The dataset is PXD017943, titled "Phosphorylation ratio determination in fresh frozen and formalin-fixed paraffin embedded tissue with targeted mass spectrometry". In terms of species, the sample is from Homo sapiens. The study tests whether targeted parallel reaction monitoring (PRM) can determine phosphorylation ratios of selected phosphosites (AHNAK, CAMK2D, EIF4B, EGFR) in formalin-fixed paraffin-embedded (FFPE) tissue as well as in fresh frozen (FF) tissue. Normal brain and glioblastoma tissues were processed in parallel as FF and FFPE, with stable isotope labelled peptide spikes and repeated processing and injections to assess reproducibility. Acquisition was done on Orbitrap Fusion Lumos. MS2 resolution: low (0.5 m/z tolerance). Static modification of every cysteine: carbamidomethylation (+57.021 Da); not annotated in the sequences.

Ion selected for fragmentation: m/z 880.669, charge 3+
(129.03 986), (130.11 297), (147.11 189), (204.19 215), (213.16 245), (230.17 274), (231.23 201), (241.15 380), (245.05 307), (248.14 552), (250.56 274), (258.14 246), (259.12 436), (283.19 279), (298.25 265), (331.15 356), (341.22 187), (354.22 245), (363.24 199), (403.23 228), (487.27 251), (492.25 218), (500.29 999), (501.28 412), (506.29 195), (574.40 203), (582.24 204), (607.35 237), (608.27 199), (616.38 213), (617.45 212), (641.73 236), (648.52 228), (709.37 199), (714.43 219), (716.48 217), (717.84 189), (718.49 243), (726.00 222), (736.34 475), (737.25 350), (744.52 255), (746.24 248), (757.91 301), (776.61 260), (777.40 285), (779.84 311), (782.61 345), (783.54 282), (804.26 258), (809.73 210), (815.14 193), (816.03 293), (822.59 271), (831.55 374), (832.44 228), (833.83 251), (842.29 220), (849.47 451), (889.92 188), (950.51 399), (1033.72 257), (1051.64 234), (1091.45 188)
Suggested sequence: KSDGVKESS[Phospho]ES[Phospho]T[Phospho]NTTIEDEDTK
Assignment confidence: less likely, 25%
Alternative assignments: KSDGVKES[Phospho]S[Phospho]ES[Phospho]TNTTIEDEDTK (less likely, 25%); KSDGVKES[Phospho]SES[Phospho]T[Phospho]NTTIEDEDTK (less likely, 20%); KSDGVKES[Phospho]S[Phospho]EST[Phospho]NTTIEDEDTK (less likely, 15%)
Same sequence; the site is what is uncertain.
From protein: Calcium/calmodulin-dependent protein kinase type II subunit alpha (CAMK2A, Q9UQM7); Location: 323-344; Taxon: Homo sapiens
Fragment annotation (top candidate): 129.03 y1-H2O+ | 248.14 y2+ | 736.34 y6+ | 849.47 y7+ | 950.51 y8+ | 831.55 b8+ | 331.15 b3+ | 230.17 y2-H2O+ | 744.52 b7+ | 487.27 b5+ | 607.35 y5+ | 1051.64 y9+ | 832.44 b8+ isotope | 492.25 y4+ | 716.48 a7+ | 363.24 y3+ | 147.11 y1+